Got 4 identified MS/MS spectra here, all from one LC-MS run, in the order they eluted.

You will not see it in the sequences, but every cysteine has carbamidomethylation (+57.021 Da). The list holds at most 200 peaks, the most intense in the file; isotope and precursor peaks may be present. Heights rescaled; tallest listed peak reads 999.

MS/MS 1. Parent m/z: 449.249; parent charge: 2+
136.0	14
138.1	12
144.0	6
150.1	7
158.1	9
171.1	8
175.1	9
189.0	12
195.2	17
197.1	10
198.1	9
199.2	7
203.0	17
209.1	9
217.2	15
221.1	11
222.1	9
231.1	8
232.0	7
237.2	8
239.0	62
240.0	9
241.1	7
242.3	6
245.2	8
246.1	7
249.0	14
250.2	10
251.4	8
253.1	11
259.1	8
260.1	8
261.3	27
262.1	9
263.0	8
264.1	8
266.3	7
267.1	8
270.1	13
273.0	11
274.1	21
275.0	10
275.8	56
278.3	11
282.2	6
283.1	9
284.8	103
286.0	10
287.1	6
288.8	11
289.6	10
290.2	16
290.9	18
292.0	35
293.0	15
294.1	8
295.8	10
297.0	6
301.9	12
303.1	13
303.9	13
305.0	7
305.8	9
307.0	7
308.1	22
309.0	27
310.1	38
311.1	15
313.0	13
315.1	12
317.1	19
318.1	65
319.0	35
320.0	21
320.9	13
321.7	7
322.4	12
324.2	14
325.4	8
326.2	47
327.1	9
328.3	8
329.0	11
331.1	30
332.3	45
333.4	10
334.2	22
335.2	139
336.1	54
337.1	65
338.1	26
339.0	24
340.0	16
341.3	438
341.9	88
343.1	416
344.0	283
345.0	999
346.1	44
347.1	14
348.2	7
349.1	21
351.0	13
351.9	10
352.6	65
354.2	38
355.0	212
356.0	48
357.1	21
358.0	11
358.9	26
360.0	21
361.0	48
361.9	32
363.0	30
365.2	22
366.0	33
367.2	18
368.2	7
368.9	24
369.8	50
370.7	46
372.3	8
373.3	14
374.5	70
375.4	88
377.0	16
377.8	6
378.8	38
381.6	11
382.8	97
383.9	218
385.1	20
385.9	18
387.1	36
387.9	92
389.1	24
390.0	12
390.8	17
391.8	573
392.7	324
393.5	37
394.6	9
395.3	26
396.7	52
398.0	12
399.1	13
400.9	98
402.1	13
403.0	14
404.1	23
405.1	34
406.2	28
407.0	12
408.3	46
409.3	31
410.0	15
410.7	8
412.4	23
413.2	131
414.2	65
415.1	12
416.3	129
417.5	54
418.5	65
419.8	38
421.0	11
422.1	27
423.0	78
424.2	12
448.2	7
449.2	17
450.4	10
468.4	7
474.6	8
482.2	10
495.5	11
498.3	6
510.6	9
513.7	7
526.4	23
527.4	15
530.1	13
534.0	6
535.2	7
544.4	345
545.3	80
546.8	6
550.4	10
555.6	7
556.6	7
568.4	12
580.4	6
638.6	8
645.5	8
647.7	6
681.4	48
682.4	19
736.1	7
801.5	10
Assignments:
326.2: a3
341.3: y6++
354.2: b3
382.8: y7-H2O++
383.9: b7++
391.8: y7++
416.3: y4
544.4: y5
545.3: y5 isotope
681.4: y6
682.4: y6 isotope
Peptide call: DTHKRGAL
Probability correct: 0.98
Next best: none found
Monoisotopic mass: 896.4828 Da | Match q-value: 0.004 | Protein: Uncharacterized calcium-binding protein C800.10c (SPBC800.10c, Q9HGL2) | Taxon: Schizosaccharomyces pombe | Precursor neutral mass: 896.483 Da

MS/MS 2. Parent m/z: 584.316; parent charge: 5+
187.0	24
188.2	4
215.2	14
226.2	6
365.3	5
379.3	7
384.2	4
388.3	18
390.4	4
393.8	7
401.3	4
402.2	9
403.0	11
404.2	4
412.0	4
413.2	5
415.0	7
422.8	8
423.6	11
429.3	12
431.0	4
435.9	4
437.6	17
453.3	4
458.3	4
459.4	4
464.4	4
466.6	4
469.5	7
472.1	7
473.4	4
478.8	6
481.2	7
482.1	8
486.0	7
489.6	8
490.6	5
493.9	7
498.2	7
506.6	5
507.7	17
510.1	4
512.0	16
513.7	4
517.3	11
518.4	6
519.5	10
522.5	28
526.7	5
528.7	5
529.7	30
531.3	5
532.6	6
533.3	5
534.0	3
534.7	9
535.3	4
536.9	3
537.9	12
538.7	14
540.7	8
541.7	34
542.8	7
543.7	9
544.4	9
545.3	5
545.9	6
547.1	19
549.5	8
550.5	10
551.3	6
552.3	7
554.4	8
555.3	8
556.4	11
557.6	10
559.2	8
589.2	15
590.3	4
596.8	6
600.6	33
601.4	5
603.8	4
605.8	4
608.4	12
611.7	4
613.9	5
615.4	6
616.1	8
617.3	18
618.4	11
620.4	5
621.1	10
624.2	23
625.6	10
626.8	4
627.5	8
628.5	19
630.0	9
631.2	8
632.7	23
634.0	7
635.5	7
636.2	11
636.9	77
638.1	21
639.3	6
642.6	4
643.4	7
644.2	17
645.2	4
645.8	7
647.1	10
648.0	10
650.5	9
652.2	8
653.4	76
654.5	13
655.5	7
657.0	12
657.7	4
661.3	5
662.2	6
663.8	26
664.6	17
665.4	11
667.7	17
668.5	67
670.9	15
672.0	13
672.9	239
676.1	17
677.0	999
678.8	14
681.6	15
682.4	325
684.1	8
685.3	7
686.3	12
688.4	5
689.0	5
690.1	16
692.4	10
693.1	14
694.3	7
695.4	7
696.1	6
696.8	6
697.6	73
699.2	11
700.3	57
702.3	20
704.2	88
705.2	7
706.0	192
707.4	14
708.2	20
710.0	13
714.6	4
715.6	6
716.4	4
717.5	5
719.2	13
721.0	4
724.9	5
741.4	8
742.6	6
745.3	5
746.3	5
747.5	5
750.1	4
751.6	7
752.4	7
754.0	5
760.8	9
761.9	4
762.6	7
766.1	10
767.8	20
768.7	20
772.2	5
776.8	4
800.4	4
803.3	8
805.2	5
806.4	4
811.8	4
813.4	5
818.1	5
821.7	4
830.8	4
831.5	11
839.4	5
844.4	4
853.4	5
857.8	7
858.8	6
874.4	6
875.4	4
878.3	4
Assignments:
187.0: a2
522.5: y9++
624.2: y16+++
682.4: y18+++
706.0: y19+++
Peptide call: DVCNKWASSAWAKKLEAKKVRSQLN
Probability correct: 0.95
Next best: none found
Monoisotopic mass: 2916.5392 Da | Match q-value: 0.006 | Protein: Large ribosomal subunit protein eL14 (rpl14, O94238) | Taxon: Schizosaccharomyces pombe | Precursor neutral mass: 2916.544 Da

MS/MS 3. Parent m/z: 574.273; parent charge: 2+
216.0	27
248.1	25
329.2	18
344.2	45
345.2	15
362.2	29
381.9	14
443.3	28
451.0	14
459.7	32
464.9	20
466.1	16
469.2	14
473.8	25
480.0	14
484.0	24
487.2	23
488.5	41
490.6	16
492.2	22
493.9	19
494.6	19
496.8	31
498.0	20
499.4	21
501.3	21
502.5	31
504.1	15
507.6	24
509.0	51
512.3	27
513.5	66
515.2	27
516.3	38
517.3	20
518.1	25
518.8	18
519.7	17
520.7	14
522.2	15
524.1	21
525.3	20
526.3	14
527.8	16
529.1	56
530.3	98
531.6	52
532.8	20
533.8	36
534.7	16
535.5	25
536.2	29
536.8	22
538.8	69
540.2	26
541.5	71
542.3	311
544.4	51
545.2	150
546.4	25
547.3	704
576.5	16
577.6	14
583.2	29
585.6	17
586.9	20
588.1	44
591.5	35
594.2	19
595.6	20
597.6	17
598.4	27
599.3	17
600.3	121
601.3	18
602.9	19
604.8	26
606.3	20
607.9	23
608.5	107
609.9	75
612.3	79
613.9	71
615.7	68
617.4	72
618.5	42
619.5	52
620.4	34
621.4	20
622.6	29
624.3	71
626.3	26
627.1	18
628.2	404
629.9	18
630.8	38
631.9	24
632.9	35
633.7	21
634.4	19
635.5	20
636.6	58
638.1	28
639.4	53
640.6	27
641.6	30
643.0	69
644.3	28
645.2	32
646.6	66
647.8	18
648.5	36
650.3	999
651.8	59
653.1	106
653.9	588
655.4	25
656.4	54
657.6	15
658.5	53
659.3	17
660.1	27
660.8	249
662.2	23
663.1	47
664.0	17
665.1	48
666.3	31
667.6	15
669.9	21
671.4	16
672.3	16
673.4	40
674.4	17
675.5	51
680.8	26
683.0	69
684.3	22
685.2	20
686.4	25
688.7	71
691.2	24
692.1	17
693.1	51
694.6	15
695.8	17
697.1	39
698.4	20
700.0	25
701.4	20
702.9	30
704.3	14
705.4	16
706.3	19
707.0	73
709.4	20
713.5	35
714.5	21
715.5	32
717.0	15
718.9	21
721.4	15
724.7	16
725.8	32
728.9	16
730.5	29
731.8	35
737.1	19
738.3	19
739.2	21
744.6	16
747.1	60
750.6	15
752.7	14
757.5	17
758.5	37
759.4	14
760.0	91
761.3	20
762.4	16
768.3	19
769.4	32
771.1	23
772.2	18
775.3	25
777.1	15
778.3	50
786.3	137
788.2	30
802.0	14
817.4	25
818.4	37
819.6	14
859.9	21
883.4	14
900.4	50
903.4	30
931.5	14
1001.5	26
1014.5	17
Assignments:
248.1: y2
362.2: y3
487.2: b4
530.3: y4-H2O
600.3: b5
601.3: b5 isotope
786.3: b6
900.4: b7
903.4: y7
1001.5: b8
Peptide call: DEKNLWNTQ
Probability correct: 0.90
Next best: none found
Monoisotopic mass: 1146.5306 Da | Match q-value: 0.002 | Protein: Uncharacterized protein C4.03c (SPBC4.03c, Q9USS7) | Taxon: Schizosaccharomyces pombe | Precursor neutral mass: 1146.531 Da

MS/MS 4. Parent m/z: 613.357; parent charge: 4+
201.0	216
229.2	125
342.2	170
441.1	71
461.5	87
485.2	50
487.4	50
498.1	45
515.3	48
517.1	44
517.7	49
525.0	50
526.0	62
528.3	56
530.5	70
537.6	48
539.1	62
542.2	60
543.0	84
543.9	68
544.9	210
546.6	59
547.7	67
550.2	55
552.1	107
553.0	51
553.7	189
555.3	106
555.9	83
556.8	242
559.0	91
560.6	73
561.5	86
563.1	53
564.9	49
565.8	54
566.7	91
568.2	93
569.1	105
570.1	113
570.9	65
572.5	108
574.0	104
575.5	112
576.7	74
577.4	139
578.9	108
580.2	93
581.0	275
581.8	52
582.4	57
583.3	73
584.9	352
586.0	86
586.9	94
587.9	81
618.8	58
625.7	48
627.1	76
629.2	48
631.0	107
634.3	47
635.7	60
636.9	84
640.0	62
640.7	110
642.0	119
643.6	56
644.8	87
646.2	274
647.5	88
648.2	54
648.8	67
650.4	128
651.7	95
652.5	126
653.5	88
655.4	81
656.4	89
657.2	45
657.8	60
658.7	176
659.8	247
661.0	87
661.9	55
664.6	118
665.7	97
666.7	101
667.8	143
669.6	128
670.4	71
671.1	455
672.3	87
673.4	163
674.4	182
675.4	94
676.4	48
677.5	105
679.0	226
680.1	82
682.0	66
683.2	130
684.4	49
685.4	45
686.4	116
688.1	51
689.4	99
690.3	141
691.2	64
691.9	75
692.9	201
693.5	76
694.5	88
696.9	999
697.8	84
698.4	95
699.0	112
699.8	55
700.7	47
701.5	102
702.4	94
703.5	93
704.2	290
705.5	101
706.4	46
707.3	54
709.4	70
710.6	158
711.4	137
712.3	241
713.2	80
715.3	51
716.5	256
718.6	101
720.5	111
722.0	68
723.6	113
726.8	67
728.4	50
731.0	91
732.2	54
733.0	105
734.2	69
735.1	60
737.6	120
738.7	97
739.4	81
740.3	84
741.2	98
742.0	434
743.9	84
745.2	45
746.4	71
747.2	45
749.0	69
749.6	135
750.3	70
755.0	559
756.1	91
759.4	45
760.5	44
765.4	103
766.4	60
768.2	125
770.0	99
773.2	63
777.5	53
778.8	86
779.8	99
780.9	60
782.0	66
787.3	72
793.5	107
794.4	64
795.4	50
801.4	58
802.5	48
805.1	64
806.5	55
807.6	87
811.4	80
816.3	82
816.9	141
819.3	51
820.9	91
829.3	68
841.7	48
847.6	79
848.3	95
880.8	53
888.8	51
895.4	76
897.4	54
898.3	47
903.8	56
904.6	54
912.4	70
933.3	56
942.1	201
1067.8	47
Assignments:
229.2: b2
342.2: b3
646.2: y6
656.4: b6
671.1: y18+++
701.5: b13++
755.0: b20+++
765.4: b14++
768.2: y14++
793.5: y7
794.4: y7 isotope
Peptide call: DLLVKSYPNGKVSKKFSELKIG
Probability correct: 0.98
Next best: none found
Monoisotopic mass: 2449.3944 Da | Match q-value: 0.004 | Protein: NADH-cytochrome b5 reductase 1 (cbr1, O74557) | Taxon: Schizosaccharomyces pombe | Precursor neutral mass: 2449.399 Da

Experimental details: Material from Schizosaccharomyces pombe OY26 was analysed. Sample details: strain: oy26; material: whole cell lysate; extract: in-gel digest with AspN. Digested with Asp-N. For these measurements the instrument was LTQ Orbitrap Elite and fragmentation was done by CID. Expect fragment mass errors of up to 0.5 m/z.